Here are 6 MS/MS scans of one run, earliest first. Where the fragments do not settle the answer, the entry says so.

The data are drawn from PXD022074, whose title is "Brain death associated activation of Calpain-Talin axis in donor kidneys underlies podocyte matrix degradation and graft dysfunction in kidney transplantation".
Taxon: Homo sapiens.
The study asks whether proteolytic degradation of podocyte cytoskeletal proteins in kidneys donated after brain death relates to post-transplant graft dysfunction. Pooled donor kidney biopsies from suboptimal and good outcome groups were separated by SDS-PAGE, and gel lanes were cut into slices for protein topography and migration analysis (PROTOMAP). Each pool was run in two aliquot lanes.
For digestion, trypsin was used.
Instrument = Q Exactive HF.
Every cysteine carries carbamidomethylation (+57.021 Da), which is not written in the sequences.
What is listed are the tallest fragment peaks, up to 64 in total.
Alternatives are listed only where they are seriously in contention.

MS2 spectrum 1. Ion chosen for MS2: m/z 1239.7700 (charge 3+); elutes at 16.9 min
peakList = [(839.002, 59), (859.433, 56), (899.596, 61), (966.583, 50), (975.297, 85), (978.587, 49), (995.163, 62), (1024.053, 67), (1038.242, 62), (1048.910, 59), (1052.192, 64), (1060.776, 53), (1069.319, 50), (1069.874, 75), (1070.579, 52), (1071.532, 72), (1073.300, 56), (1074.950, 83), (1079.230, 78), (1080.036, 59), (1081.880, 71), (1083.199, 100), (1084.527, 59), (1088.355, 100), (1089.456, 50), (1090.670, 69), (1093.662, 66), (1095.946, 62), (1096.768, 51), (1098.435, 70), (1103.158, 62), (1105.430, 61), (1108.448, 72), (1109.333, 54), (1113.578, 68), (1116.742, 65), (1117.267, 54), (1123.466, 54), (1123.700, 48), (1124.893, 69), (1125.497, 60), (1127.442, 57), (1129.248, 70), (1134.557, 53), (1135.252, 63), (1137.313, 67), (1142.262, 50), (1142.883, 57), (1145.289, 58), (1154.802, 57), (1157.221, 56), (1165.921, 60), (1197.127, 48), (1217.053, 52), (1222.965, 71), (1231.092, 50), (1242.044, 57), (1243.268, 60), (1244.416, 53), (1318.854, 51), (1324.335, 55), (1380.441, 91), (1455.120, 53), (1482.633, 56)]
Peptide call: no peptide assigned

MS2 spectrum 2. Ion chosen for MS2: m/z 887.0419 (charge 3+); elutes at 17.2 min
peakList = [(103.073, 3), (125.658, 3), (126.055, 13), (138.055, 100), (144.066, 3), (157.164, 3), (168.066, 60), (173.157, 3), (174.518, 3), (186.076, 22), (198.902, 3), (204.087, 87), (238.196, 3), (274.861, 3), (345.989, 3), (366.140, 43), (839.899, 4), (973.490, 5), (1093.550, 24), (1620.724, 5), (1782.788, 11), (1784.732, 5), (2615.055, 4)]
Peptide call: no peptide assigned

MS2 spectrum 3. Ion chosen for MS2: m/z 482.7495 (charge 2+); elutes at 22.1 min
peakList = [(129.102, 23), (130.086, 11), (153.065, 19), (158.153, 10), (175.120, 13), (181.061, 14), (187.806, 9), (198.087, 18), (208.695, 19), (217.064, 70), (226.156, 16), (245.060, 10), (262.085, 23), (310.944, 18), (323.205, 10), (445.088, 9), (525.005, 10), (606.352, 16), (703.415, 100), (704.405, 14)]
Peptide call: none found

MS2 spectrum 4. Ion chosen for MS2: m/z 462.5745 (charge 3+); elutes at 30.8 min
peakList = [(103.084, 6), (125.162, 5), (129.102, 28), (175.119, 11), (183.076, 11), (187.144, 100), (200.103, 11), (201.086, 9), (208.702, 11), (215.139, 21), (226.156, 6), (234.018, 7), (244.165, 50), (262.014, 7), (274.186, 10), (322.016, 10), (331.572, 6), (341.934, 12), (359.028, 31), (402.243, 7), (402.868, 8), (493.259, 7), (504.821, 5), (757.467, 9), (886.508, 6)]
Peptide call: no peptide assigned

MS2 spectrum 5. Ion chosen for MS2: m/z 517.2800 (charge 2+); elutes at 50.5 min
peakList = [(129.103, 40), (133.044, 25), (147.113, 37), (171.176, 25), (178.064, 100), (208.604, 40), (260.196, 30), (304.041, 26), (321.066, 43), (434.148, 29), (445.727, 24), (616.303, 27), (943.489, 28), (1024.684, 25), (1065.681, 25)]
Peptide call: CCILQVLK, 0.85 or another sequence or form, 0.15
Peak labels:
* 129.10 = y1-H2O
* 133.04 = a1
* 147.11 = y1
* 260.20 = y2
* 321.07 = b2
* 434.15 = b3

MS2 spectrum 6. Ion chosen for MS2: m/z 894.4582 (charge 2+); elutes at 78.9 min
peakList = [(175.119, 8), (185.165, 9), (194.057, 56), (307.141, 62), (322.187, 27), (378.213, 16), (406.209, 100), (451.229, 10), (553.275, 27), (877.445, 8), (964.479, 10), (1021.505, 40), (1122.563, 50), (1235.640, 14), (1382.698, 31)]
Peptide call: unidentified